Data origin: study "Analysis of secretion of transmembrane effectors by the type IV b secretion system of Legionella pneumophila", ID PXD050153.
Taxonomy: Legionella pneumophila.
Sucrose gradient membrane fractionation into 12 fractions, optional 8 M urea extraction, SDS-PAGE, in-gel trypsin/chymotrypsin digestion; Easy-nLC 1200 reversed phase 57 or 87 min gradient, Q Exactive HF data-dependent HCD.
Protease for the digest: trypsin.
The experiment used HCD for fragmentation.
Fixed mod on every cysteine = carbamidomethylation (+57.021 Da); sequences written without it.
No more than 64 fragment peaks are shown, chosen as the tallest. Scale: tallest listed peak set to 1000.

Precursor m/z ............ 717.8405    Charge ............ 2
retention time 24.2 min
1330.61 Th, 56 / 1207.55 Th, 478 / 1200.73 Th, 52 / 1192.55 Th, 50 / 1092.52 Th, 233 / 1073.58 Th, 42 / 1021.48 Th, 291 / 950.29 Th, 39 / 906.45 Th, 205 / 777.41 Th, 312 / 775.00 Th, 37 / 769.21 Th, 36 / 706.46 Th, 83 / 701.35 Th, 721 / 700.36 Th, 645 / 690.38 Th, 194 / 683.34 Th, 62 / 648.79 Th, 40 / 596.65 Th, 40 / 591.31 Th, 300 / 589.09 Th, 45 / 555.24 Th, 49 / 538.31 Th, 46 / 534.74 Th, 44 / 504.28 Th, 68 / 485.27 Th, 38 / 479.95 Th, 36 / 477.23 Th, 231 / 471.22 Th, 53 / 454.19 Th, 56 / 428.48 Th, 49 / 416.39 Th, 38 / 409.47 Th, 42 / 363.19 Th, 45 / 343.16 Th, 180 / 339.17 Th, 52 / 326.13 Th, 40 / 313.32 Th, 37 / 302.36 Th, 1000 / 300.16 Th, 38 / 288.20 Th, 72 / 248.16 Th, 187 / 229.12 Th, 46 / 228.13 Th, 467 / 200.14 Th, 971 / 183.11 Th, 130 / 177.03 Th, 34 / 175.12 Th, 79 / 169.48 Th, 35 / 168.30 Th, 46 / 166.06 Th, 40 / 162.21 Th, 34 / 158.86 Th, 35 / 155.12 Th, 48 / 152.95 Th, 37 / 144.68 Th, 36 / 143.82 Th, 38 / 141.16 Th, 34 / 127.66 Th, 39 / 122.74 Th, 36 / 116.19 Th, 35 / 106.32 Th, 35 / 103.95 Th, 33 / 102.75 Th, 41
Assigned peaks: 175.12 [y1], 288.20 [y2], 504.28 [y4], 591.31 [y5], 690.38 [y6], 777.41 [y7], 906.45 [y8], 1021.48 [y9], 1092.52 [y10], 1207.55 [y11], 228.13 [b2], 343.16 [b3], 326.13 [b3-NH3], 200.14 [a2], 229.12 [int LD], 300.16 [int LDA]
Assignment: NLDADESVSSELR (confident, 99%)
Modified residues: none
Theoretical neutral mass: 1433.6634 Da
Intensity explained: 46%
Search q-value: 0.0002
Precursor neutral mass: 1433.666 Da
Order not shown by the fragments: N1-L2, S10-E11